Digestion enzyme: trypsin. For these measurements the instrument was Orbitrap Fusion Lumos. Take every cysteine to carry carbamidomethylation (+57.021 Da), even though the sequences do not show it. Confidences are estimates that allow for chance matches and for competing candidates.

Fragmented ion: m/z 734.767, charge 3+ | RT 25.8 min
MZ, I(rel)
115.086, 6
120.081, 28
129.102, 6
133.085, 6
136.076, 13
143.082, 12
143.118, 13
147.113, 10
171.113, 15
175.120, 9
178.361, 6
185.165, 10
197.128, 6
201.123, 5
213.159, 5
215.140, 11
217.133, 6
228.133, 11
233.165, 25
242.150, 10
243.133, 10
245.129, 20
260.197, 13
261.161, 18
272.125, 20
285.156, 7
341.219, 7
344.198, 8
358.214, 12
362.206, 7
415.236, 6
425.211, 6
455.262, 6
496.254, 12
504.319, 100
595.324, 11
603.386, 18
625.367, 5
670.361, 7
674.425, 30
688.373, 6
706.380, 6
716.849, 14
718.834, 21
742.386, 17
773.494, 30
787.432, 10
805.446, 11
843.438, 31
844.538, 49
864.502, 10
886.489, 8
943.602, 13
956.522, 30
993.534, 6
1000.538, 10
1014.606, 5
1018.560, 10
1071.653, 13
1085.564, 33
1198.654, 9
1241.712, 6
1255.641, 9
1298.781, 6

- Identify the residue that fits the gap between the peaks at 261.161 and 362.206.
  A residue mass of 101.048, that of threonine (T), matches the observed gap of 101.045.

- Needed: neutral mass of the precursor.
  With 1.00728 as the proton mass, (m/z − 1.00728) × 3 = 2201.279 Da.

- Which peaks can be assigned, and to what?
  120.08 imm(F), 129.10 y(1)-H2O, 143.12 internal AV-CO, 147.11 y(1), 171.11 internal AV, 197.13 internal VP, 215.14 internal LT, 217.13 internal PF-CO, 228.13 internal GGL, 233.17 a(2), 242.15 internal LGA, 245.13 internal PF, 260.20 y(2), 261.16 b(2), 285.16 internal GGLG, 341.22 internal LGAV, 344.20 b(3)-H2O, 358.21 internal PFI, 362.21 b(3), 415.24 b(4)-H2O, 504.32 y(4), 603.39 y(5), 674.43 y(6), 688.37 b(7)-H2O, 706.38 b(7), 773.49 y(7), 787.43 b(8)-H2O, 805.45 b(8), 844.54 y(8), 943.60 y(9), 1000.54 b(11)-H2O, 1018.56 b(11), 1071.65 y(11), 1298.78 y(14)

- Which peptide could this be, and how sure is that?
  FLTATTAVVGGLGAVAVAVPFIK (0.99)
Likely also present: AAEIELTFVASYR, 2+, precursor 735.39. Ions: 143.08 b(2), 175.12 y(1), 272.13 b(3), 496.25 y(4), 595.32 y(5), 742.39 y(6), 843.44 y(7), 956.52 y(8), 1085.56 y(9), 1198.65 y(10)